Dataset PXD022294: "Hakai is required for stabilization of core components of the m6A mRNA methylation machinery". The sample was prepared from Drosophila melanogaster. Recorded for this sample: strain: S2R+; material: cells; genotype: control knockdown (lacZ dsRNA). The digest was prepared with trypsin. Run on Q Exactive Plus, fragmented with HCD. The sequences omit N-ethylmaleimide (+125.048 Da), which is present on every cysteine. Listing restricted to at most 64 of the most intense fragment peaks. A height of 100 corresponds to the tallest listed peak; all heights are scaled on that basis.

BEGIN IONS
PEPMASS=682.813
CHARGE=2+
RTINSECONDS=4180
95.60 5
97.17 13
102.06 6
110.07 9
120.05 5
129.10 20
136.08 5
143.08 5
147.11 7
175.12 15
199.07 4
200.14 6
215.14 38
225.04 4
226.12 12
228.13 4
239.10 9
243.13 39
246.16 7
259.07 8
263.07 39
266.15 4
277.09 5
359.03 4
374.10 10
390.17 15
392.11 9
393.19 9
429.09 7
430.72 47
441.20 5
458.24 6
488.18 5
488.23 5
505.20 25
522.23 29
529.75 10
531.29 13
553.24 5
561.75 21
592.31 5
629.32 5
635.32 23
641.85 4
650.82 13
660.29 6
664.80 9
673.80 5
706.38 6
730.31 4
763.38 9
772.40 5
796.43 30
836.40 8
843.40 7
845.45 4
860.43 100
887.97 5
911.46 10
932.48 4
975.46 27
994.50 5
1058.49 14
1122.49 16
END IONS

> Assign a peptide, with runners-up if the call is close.
LEM(+15.99)DPQLEM(+15.99)AR (0.99)

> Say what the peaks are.
ion	m/z
immonium E	102.06
y1	175.12
a2	215.14
int. PQ	226.12
b2	243.13
y2	246.16
int. EM(+15.99)-H2O	259.07
int. M(+15.99)D	263.07
int. EM(+15.99)	277.09
int. EM(+15.99)D-H2O	374.10
b3	390.17
int. EM(+15.99)D	392.11
y3	393.19
y7++	430.72
b4-CH4SO	441.20
y4-CH4SO	458.24
int. M(+15.99)DPQ	488.18
y8++	488.23
b4	505.20
y4	522.23
y9-CH4SO++	529.75
y9-NH3++	553.24
y9++	561.75
y5	635.32
precursor-CH4SO++	650.82
precursor-H2O++	673.80
b6	730.31
y6	763.38
y7-CH4SO	796.43
b7	843.40
y7	860.43
y8-CH4SO	911.46
y8	975.46
y9-CH4SO	1058.49
y9	1122.49